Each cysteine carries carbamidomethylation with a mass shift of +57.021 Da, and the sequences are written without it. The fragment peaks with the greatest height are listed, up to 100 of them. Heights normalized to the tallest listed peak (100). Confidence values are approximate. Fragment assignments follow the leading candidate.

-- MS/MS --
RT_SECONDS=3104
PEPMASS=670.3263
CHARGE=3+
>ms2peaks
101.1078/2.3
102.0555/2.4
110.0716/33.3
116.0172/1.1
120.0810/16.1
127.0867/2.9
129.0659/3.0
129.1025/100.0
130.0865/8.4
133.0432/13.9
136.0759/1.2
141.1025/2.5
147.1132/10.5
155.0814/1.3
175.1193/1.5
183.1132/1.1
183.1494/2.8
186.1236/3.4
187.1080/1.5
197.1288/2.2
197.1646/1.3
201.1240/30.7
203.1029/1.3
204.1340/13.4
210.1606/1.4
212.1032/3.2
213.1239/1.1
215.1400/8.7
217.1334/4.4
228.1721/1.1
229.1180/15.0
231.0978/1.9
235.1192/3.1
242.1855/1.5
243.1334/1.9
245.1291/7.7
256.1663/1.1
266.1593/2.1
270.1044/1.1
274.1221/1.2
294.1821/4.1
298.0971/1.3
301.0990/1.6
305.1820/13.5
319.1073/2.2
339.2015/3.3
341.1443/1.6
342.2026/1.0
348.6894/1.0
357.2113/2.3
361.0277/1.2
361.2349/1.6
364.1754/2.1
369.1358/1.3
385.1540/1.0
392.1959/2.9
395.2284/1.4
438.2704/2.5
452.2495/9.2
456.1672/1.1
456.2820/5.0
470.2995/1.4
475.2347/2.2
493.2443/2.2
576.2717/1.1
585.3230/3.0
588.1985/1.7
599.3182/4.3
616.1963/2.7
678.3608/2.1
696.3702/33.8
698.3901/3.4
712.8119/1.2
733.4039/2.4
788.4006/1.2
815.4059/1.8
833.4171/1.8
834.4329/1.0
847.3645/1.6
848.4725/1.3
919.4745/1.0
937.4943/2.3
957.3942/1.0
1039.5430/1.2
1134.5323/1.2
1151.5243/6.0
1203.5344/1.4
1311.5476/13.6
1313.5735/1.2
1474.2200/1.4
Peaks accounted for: y1 at 147.1132; y2 at 204.1340; y3 at 305.1820; y4 at 452.2495; y5 at 599.3182; y6 at 696.3702; y6++ at 348.6894; y7 at 833.4171; y10 at 1151.5243; y10++ at 576.2717; y11 at 1311.5476; b2 at 229.1180; b3 at 357.2113; b4 at 456.2820; b5 at 585.3230; b11 at 1313.5735; y1-H2O at 129.1025; y1-NH3 at 130.0865; y2-H2O at 186.1236; y2-NH3 at 187.1080; y6-H2O at 678.3608; y7-H2O at 815.4059; b3-H2O at 339.2015; b4-H2O at 438.2704; a2 at 201.1240; internal EI-CO at 215.1400; internal PF-CO at 217.1334; internal KV at 228.1721; internal HP at 235.1192; internal LK at 242.1855; internal EI at 243.1334; internal PF at 245.1291; internal IC at 274.1221; internal CH at 298.0971; internal CSA at 319.1073; internal VEI at 342.2026; internal ACH at 369.1358; internal PFF at 392.1959; internal SACH at 456.1672; internal LKVE at 470.2995; internal PFFT at 493.2443; imm K at 101.1078; imm E at 102.0555; imm H at 110.0716; imm F at 120.0810; imm C(cam) at 133.0432
Best match: DLKVEICSACHPFFTGK, probability 0.75 / DIKVEICSACHPFFTGK, probability 0.25
Observed mass: 2007.957 Da

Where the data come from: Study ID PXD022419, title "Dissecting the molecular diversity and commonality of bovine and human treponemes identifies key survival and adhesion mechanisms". Digestion: trypsin. The mass spectrometer was Q Exactive.